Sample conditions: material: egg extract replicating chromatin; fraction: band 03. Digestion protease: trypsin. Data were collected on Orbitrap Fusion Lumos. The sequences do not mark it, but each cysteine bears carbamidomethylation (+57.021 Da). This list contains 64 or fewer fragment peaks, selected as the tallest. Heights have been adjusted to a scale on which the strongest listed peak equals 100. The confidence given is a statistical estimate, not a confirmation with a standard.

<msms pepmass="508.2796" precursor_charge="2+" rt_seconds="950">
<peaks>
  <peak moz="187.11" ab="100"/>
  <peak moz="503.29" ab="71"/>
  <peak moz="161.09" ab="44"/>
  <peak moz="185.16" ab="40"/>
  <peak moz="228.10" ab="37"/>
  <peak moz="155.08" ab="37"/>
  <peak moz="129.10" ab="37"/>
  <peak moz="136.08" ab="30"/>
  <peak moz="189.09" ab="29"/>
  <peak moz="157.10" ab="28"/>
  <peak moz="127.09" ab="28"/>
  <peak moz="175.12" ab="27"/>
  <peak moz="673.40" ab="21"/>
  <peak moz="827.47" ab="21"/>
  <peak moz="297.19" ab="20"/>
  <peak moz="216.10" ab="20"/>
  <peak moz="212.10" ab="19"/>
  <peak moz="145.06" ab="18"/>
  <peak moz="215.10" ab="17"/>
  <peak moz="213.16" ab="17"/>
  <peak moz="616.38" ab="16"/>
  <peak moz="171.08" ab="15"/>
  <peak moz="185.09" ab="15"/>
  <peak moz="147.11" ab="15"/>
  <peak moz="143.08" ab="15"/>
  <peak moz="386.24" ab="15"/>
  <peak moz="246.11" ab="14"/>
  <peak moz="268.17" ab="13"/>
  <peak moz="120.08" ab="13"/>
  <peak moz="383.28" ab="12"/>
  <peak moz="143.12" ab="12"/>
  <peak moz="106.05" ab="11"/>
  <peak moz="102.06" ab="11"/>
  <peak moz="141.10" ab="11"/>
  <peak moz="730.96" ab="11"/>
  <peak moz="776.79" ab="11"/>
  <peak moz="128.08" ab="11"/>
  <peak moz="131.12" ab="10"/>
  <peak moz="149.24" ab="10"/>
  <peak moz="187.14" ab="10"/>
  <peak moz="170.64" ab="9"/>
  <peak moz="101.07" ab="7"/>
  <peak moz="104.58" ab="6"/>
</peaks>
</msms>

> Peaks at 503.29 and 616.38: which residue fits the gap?
Gap: 113.09 | Match: leucine or isoleucine (L/I) | Residue mass: 113.08

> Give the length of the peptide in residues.
Peptide length = 11 residues.

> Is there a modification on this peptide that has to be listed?
No modification to report.

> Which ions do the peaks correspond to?
161.09 a2
171.08 b2-18
175.12 y1
189.09 b2
212.10 GPG internal
228.10 b3-18
246.11 b3
268.17 PGL internal
503.29 y5
616.38 y6
673.40 y7
827.47 y9

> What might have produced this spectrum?
* TSGPGLGTAVR (confident)

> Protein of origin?
Filamin-B isoform X1 (flnb.L, A0A8J0TYC4), residues 1427 to 1437; it is shared, with other genes numbering 4.

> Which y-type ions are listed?
y1, y5, y6, y7 and y9.

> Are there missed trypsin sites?
No, none.